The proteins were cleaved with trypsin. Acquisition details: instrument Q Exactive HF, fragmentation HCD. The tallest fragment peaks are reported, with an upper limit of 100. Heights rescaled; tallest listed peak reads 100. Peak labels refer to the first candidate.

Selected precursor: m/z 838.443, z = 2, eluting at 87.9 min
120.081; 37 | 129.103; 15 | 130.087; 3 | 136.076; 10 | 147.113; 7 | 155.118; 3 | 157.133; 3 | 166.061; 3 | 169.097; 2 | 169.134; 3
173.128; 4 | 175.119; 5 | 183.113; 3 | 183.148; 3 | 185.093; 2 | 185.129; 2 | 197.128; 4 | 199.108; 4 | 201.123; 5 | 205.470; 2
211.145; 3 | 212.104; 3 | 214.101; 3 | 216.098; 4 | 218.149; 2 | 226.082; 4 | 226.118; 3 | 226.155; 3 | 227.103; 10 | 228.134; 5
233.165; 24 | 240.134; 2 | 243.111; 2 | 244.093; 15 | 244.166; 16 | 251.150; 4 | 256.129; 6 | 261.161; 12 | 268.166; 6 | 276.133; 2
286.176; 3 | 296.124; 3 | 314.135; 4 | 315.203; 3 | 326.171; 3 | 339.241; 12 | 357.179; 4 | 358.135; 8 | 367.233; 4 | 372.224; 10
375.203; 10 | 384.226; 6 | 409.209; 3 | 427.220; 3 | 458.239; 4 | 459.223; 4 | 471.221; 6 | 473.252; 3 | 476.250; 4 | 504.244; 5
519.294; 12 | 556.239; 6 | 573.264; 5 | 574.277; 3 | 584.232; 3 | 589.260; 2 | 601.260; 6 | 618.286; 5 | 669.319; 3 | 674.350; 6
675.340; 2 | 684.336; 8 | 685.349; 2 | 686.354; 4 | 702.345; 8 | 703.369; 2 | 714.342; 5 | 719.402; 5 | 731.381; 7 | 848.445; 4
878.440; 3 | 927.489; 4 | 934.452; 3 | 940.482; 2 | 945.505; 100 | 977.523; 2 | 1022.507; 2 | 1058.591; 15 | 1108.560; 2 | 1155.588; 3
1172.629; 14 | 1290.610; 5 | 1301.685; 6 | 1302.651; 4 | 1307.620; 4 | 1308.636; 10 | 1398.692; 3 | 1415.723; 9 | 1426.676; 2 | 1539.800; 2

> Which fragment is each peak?
147.113 y1 +K | 244.166 y2 +P | 315.203 y3 +A | 372.224 y4 +G | 519.294 y5 +F | 719.402 y7 +SI | 848.445 y8 +E | 945.505 y9 +P | 473.252 y9^2 | 1058.591 y10 +L | 1172.629 y11 +N | 1301.685 y12 +E | 1415.723 y13 +N | 261.161 b2 +FL | 375.203 b3 +N | 504.244 b4 +E | 618.286 b5 +N | 731.381 b6 +L | 129.103 y1-H2O | 130.087 y1-NH3 | 226.155 y2-H2O | 927.489 y9-H2O | 1155.588 y11-NH3 | 1398.692 y13-NH3 | 601.260 b5-NH3 | 714.342 b6-NH3 | 233.165 a2 | 476.250 a4 | 169.097 internal AP | 173.128 internal SI-CO | 183.113 internal SI-H2O | 183.148 internal LP-CO | 199.108 internal PE-CO | 201.123 internal SI | 211.145 internal LP | 216.098 internal NE-CO | 226.082 internal NE-H2O | 226.118 internal GAP | 227.103 internal PE | 228.134 internal LN | 244.093 internal NE | 276.133 internal FGA | 296.124 internal PES-H2O | 314.135 internal PES | 357.179 internal LNE | 358.135 internal NEN | 427.220 internal LPES | 471.221 internal LNEN | 120.081 immonium F

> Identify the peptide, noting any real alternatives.
FLNENLPESIFGAPK - firm

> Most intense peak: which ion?
The peak at m/z 945.505 is the ion y9, which here means the last 9 residues (PESIFGAPK), charge 1+.

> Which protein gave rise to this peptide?
Splicing factor 3B subunit 3 (SF3B3, Q15393), residues 842 to 856.

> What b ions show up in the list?
b2, b3, b4, b5 and b6.